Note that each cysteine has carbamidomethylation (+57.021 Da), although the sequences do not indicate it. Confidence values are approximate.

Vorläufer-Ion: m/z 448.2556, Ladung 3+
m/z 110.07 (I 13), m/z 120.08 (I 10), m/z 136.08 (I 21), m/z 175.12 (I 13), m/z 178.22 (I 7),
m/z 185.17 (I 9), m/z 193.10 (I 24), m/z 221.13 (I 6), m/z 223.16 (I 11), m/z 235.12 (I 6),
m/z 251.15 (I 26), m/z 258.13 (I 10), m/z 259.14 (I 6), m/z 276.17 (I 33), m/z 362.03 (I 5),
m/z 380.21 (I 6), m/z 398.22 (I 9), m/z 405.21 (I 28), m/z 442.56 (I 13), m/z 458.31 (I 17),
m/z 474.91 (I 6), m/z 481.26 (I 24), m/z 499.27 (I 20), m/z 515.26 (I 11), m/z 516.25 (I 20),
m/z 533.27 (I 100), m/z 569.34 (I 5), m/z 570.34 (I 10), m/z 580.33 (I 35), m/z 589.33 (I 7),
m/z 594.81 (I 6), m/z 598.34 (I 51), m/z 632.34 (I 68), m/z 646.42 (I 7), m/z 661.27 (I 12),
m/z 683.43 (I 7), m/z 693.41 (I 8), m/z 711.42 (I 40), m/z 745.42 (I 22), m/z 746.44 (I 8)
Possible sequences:
- HLFTVLVQETR: very high
PTMs: none; Matched intensity: 79%; Bond coverage: 9 of 10; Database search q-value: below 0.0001; Measured neutral mass: 1341.745 Da; Stretches of unproven order: H1-L2
Assigned peaks: 110.07 = Imm-H, 120.08 = Imm-F, 175.12 = y1, 223.16 = a2, 251.15 = b2, 258.13 = y4-18(2+), 259.14 = y2-17, 276.17 = y2, 380.21 = b3-18, 398.22 = b3, 405.21 = y3, 481.26 = b4-18, 499.27 = b4, 515.26 = y4-18, 516.25 = y4-17, 533.27 = y4, 570.34 = a5, 580.33 = b5-18, 598.34 = b5, 632.34 = y5, 683.43 = a6, 693.41 = b6-18, 711.42 = b6, 745.42 = y6

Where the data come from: Digested with trypsin. Instrument = Orbitrap Fusion Lumos; fragmentation = HCD.